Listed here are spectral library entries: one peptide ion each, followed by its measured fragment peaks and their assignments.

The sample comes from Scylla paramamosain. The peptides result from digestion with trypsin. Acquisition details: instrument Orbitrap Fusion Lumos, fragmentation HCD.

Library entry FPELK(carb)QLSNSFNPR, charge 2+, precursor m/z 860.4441
#1 101.071 | 6 "immonium Q"
#2 102.055 | 10 "immonium E"
#3 110.071 | 46
#4 115.087 | 6
#5 120.081 | 57 "immonium F"
#6 127.087 | 24
#7 129.102 | 31
#8 130.065 | 6
#9 136.076 | 18
#10 158.092 | 10 "y_1-NH3"
#11 159.092 | 15
#12 166.061 | 7
#13 175.119 | 35 "y_1"
#14 178.305 | 30
#15 197.128 | 10
#16 199.108 | 33 "internal-PE-CO"
#17 202.082 | 7 "internal-SN"
#18 212.103 | 8 "internal-NP"
#19 212.139 | 6
#20 215.139 | 9
#21 217.133 | 42 "a_2"
#22 223.155 | 5
#23 225.123 | 8
#24 226.118 | 6
#25 227.102 | 94 "internal-PE"
#26 235.119 | 6
#27 242.150 | 11 "internal-QL"
#28 242.187 | 8
#29 245.128 | 44 "b_2"
#30 251.150 | 8
#31 255.145 | 41 "y_2-NH3"
#32 272.172 | 44 "y_2"
#33 283.140 | 8
#34 335.135 | 5
#35 340.186 | 38 "internal-PEL"
#36 346.176 | 6 "a_3"
#37 352.161 | 6
#38 356.160 | 14 "b_3-H2O"
#39 357.213 | 12
#40 369.188 | 19 "y_3-NH3"
#41 374.171 | 51 "b_3"
#42 386.215 | 8 "y_3"
#43 396.224 | 7
#44 402.246 | 10
#45 459.259 | 15 "a_4"
#46 487.254 | 10 "b_4"
#47 494.260 | 9
#48 533.281 | 13 "y_4"
#49 620.313 | 19 "y_5"
#50 717.328 | 6 "y_6-NH3"
#51 734.357 | 22 "y_6"
#52 821.389 | 85 "y_7"
#53 917.447 | 7 "y_8-NH3"
#54 934.473 | 86 "y_8"
#55 1044.521 | 16 "y_9-H2O"
#56 1045.505 | 30 "y_9-NH3"
#57 1062.531 | 100 "y_9"
#58 1190.627 | 50
#59 1216.606 | 30 "y_10-NH3"
#60 1233.631 | 13 "y_10"
#61 1303.709 | 23
#62 1329.692 | 22 "y_11-NH3"
#63 1432.755 | 22
#64 1458.731 | 13 "y_12-NH3"
Probability correct: 0.90